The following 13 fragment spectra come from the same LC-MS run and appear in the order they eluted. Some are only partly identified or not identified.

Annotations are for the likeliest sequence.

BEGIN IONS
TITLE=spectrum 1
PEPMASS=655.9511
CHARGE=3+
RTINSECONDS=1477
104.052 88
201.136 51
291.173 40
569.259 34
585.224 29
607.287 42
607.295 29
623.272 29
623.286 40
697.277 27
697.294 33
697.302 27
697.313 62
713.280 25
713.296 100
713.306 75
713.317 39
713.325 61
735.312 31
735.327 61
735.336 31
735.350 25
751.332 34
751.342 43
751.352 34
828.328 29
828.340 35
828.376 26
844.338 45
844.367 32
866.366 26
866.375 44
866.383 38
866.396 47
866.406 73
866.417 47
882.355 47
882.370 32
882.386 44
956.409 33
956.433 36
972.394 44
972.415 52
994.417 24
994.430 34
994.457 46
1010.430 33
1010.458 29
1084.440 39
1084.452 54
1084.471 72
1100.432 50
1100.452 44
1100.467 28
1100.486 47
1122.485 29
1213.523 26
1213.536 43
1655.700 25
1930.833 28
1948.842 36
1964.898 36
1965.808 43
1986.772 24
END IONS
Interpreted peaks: y6 = 623.29, y7 = 751.34, y8 = 882.39, y9 = 1010.43, b5 = 569.26, b6 = 697.31, b7 = 828.34, b8 = 956.41, b9 = 1084.47, imm(M) = 104.05
Peptide: HATMQQMQQMQGQM(+15.99)GSK (weak, 55%); alternatively HATMQQMQQM(+15.99)QGQMGSK (very weak, 25%); alternatively HATMQQM(+15.99)QQMQGQMGSK (very weak, 10%)
The peaks do not settle the modification site.

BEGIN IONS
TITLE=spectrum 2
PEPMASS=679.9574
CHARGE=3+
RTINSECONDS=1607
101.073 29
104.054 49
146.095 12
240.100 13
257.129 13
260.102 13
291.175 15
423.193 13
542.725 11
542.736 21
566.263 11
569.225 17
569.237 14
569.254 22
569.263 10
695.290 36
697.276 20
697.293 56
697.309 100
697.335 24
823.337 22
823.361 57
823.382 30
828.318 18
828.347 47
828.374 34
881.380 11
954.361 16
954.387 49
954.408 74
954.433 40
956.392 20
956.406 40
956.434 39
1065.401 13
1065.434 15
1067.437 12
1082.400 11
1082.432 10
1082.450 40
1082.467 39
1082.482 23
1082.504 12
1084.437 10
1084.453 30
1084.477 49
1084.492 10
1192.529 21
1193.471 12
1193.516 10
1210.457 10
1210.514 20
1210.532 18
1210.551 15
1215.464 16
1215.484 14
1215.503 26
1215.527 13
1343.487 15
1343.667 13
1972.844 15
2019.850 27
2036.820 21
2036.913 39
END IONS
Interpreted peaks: y5 = 566.26, y6 = 695.29, y7 = 823.36, y8 = 954.41, y9 = 1082.47, y10 = 1210.51, b5 = 569.25, b6 = 697.31, b7 = 828.35, b8 = 956.41, b9 = 1084.48, b9²⁺ = 542.74, b10 = 1215.50, y9-NH3 = 1065.43, y10-H2O = 1192.53, y10-NH3 = 1193.47, b9-NH3 = 1067.44, imm(M) = 104.05
Peptide: HATMQQMQQMQEQM(+15.99)GSK (very strong, 99%)
Modified residues: oxidation on M14 | Molecular formula: C79H132N26O29S4 | Precursor mass error: -1.6 ppm

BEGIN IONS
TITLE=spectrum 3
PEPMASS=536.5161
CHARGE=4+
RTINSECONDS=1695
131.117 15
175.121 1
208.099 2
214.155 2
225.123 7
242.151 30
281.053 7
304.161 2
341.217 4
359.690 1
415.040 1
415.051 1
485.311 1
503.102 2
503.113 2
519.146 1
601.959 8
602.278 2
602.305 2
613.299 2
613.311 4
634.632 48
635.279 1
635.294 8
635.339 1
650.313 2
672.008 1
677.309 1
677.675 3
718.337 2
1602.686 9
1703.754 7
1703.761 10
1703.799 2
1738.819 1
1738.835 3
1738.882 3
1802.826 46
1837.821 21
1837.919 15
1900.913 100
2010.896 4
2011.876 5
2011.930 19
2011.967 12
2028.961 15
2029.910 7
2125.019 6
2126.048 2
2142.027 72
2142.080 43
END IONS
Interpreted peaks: y1 = 175.12, y2 = 304.16, y5 = 718.34, y12 = 1602.69, y13 = 1703.76, y14 = 1802.83, y15³⁺ = 634.63, b2 = 242.15, b3 = 341.22, y3-H2O²⁺ = 208.10, y14-CH4SO = 1738.84, y16-H2O = 2011.97, b2-NH3 = 225.12, a2 = 214.16
Peptide: LQVVTPPRM(+15.99)EEEEREER (strong, 90%)
Modified residues: oxidation on M9 | Molecular formula: C88H147N27O33S | Precursor mass error: -1.0 ppm

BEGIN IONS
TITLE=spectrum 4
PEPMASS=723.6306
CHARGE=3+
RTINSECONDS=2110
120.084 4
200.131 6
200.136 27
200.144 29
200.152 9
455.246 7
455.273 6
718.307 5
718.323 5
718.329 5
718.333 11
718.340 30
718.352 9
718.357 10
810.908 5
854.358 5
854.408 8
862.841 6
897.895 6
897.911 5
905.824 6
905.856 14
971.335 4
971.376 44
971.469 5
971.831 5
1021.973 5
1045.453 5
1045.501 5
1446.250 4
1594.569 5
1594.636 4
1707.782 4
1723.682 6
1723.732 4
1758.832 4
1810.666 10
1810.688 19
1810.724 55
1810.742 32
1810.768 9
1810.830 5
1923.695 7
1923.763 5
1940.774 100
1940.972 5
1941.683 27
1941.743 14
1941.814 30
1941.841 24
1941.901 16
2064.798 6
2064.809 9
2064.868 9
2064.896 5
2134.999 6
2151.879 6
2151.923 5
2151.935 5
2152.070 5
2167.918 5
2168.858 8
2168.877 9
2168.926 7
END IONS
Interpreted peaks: y9 = 1045.50, y14 = 1723.68, y15 = 1810.72, y16 = 1941.74, y16²⁺ = 971.38, b13 = 1594.64, b15 = 1810.69, b15²⁺ = 905.86, y16-H2O = 1923.76, a2 = 200.14, precursor = 2168.88
Peptide: NIMSEC(+57.02)EMEPGRC(+57.02)DTPSR (strong, 90%)
Modified residues: carbamidomethylation on C6 and carbamidomethylation on C13 | Molecular formula: C83H137N27O33S4 | Precursor mass error: -2.5 ppm

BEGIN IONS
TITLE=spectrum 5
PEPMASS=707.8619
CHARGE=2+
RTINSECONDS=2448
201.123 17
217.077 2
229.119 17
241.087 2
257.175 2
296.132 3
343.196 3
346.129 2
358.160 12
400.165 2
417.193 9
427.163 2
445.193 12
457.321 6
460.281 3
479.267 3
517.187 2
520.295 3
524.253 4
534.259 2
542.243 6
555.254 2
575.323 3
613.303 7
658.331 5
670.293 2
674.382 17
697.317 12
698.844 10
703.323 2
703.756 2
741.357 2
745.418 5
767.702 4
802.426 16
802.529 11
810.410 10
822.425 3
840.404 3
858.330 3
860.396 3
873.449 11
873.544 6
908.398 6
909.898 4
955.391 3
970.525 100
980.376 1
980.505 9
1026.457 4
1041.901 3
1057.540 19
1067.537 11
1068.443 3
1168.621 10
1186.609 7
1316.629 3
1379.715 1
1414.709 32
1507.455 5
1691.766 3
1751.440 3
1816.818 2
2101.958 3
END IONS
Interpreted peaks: y4 = 460.28, y5 = 575.32, y6 = 674.38, y7 = 745.42, y8 = 802.43, y10 = 970.53, y12 = 1186.61, y13²⁺ = 658.33, b2 = 229.12, b3 = 358.16, b4 = 445.19, b5 = 542.24, b7 = 670.29, b9 = 840.40, b11 = 1026.46, a2 = 201.12, precursor-H2O²⁺ = 698.84, precursor = 1414.71
Peptide: VEESPAGAVDATLR (very strong, 99%)
Modified residues: none | Molecular formula: C59H99N17O23 | Precursor mass error: -0.5 ppm

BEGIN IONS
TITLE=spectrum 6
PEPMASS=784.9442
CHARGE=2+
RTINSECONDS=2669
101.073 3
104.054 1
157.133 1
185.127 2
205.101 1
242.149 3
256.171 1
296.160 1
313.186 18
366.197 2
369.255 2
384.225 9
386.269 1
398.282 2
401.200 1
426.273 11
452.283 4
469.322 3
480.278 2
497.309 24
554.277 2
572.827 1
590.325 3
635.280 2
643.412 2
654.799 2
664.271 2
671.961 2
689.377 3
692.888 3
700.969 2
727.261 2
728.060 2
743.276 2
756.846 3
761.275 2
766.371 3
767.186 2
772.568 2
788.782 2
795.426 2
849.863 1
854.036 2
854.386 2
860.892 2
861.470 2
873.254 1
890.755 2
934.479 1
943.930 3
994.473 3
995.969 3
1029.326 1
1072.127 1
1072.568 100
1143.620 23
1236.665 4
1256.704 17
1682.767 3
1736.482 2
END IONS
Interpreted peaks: y6 = 590.33, y9 = 861.47, y11 = 1072.57, y12 = 1143.62, y13 = 1256.70, y14²⁺ = 692.89, b2 = 185.13, b3 = 313.19, b4 = 426.27, b5 = 497.31, b3-NH3 = 296.16, b5-NH3 = 480.28, a2 = 157.13, int(IQ) = 242.15
Peptide: AIQLAPNATVSAVASR (strong, 90%)
Modified residues: none | Molecular formula: C67H117N21O22 | Precursor mass error: +3.6 ppm

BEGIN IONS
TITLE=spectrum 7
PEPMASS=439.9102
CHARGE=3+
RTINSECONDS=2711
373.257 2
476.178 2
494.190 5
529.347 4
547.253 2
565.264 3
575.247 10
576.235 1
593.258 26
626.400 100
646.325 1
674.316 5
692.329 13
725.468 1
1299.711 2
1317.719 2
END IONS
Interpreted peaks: y3 = 373.26, y5 = 529.35, y6 = 626.40, y7 = 725.47, b4 = 494.19, b5 = 593.26, b6 = 692.33, b4-H2O = 476.18, b5-H2O = 575.25, b5-NH3 = 576.24, b6-H2O = 674.32, a5 = 565.26, precursor = 1317.72
Peptide: ESYNVVPGVVVR (strong, 90%)
Modified residues: none | Molecular formula: C59H96N16O18 | Precursor mass error: -0.1 ppm

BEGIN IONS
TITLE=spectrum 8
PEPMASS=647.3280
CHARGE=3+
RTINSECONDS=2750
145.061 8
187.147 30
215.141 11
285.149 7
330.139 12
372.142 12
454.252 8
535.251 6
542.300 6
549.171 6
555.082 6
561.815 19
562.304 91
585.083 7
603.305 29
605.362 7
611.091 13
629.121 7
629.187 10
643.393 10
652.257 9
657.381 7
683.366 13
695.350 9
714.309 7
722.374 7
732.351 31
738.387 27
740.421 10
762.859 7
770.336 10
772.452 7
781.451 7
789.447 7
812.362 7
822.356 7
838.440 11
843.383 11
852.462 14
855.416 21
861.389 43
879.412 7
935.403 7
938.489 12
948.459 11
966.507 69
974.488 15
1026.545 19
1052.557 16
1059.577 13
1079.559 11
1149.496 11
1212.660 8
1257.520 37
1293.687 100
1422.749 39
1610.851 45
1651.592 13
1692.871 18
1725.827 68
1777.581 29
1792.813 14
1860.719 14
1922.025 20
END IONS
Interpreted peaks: y5 = 603.31, y6 = 732.35, y7 = 861.39, y8 = 974.49, y16 = 1725.83, b2 = 215.14, b10 = 966.51, y7-H2O = 843.38, a2 = 187.15
Peptide: TLGATHTVNAIEEDAIER (strong, 90%)
Modified residues: none | Molecular formula: C81H134N24O31 | Precursor mass error: -1.3 ppm

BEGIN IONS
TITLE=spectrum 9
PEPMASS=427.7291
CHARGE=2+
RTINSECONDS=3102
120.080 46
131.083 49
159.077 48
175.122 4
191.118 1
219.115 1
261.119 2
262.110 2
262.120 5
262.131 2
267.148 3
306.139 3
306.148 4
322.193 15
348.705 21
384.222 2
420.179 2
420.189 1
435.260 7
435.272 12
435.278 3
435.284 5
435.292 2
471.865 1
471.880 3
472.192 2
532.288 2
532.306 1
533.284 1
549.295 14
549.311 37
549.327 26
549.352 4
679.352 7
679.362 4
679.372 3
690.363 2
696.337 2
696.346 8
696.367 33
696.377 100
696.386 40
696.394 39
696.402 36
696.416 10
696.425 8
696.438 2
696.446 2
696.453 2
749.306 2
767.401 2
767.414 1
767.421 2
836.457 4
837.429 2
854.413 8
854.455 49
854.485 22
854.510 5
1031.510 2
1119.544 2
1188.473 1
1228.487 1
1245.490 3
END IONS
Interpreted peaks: y1 = 175.12, y2 = 322.19, y3 = 435.27, y4 = 549.31, y5 = 696.39, y6 = 767.42, b2 = 159.08, b3 = 306.15, b4 = 420.19, y4-NH3 = 532.29, y5-NH3 = 679.35, a2 = 131.08, precursor = 854.46, imm(F) = 120.08
Peptide: SAFNLFR (very strong, 99%)
Modified residues: none | Molecular formula: C40H59N11O10 | Precursor mass error: -1.2 ppm

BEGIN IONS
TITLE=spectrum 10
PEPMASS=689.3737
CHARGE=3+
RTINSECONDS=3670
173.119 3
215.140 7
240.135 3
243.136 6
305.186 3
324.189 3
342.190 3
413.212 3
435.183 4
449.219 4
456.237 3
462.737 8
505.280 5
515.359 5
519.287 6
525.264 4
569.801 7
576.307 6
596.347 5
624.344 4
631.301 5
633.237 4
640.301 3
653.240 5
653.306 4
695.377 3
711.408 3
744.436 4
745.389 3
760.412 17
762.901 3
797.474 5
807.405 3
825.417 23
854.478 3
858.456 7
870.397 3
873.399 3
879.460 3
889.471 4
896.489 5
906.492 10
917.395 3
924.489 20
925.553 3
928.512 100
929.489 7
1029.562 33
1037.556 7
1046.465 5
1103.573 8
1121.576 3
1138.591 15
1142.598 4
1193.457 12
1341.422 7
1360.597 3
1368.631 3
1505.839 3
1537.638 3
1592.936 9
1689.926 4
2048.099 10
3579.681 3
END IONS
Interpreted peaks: y3 = 305.19, y6 = 576.31, y8 = 760.41, y10 = 928.51, y11 = 1029.56, b2 = 243.14, b4 = 456.24, b8 = 825.42, b9 = 924.49, b10 = 1037.56, b11 = 1138.59, y16-H2O = 1505.84, b3-H2O = 324.19, b5-H2O = 525.26, b8-H2O = 807.41, b11-NH3 = 1121.58, a2 = 215.14, a9 = 896.49, int(PAA) = 240.14, int(PANVLT) = 596.35
Peptide: ELVNSPANVLTPAALAAEASK (strong, 90%)
Modified residues: none | Molecular formula: C90H152N24O31 | Precursor mass error: -3.0 ppm

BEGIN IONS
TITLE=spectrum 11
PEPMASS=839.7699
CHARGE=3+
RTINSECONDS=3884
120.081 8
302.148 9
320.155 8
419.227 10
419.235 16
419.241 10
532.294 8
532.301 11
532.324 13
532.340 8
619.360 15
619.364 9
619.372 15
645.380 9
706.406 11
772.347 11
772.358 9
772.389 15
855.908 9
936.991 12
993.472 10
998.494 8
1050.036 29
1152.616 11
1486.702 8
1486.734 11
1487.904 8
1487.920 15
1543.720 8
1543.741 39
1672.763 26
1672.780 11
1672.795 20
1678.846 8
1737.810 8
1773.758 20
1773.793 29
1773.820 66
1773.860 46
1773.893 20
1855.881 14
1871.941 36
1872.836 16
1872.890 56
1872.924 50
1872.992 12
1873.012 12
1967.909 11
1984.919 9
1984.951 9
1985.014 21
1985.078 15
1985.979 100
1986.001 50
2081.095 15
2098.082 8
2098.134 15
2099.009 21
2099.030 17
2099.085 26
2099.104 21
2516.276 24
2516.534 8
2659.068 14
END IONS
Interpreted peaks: y5 = 619.36, y6 = 706.41, y13 = 1486.70, y14 = 1543.74, y14²⁺ = 772.36, y15 = 1672.78, y16 = 1773.82, y17 = 1872.89, y18 = 1985.98, y18²⁺ = 993.47, y19 = 2099.09, y19²⁺ = 1050.04, b3 = 320.16, b4 = 419.23, y17-NH3 = 1855.88, b3-H2O = 302.15, imm(F) = 120.08
Peptide: ATFVILVTEGNGYAEM(+15.99)VSPHLPR (strong, 90%)
Modified residues: oxidation on M16 | Molecular formula: C113H177N29O34S | Precursor mass error: +5.8 ppm

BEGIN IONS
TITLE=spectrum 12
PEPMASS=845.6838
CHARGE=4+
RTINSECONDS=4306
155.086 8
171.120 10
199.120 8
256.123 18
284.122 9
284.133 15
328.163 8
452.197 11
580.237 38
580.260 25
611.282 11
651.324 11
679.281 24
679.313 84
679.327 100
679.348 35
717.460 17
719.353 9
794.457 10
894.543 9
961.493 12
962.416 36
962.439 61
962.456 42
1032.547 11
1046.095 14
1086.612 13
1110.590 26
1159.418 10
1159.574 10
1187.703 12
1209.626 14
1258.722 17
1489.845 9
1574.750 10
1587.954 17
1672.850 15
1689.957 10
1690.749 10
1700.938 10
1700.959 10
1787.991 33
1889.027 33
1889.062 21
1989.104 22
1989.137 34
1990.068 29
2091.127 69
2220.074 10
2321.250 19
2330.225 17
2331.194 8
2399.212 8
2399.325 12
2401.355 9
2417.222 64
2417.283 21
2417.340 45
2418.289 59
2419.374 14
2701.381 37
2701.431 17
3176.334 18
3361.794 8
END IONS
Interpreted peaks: y11 = 1187.70, y12 = 1258.72, y15²⁺ = 794.46, y16 = 1700.96, y17 = 1787.99, y18 = 1889.06, y19 = 1990.07, y20 = 2091.13, y20²⁺ = 1046.10, y21²⁺ = 1110.59, y22 = 2321.25, y23 = 2418.29, y23²⁺ = 1209.63, y26 = 2701.38, b4 = 452.20, b5 = 580.24, b6 = 679.31, b9 = 962.44, int(PGE) = 284.12
Peptide: (+42.01)-SNHAQVPGEPTETTTSLVETATGAIQGFRPIK (strong, 90%)
Modified residues: acetylation on the N-terminus | Molecular formula: C146H235N41O51 | Precursor mass error: +0.2 ppm

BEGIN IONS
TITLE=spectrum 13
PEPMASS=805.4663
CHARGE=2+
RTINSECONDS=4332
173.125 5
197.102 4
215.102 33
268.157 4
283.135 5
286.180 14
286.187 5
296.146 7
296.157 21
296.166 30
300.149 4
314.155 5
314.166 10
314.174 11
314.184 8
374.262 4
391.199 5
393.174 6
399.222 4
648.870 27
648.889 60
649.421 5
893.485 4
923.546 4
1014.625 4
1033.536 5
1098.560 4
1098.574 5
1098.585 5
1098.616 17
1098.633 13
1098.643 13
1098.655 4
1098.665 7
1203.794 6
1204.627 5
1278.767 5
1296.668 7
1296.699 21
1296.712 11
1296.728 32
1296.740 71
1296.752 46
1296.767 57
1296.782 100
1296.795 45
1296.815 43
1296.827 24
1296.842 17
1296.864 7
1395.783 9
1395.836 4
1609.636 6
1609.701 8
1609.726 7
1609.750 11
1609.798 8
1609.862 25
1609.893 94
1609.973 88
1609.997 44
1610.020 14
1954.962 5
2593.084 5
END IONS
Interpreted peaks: y8 = 1014.63, y11 = 1296.77, y11²⁺ = 648.89, y12 = 1395.84, b2 = 215.10, b3 = 314.17, y11-H2O = 1278.77, b3-H2O = 296.16, a3 = 286.18
Peptide: (+42.01)-ATVPGQLIWEVVKK (weak, 60%); alternatively other (weak, 40%)

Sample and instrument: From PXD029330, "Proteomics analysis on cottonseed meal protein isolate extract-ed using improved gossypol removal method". Sample from Gossypium hirsutum. The study developed an alkaline extraction with an acidified ethanol gossypol-removal step to make a cottonseed meal protein isolate fit for human food. Label-free shotgun proteomics compared the isolate before and after gossypol removal, with three biological replicates each. Digestibility fractions from an in vitro pepsin and trypsin/chymotrypsin assay were also profiled. Sample conditions: material: cottonseed meal protein isolate; treatment: gossypol removal (phosphoric acid in ethanol). The peptides result from digestion with trypsin. Spectra were acquired on TripleTOF 6600.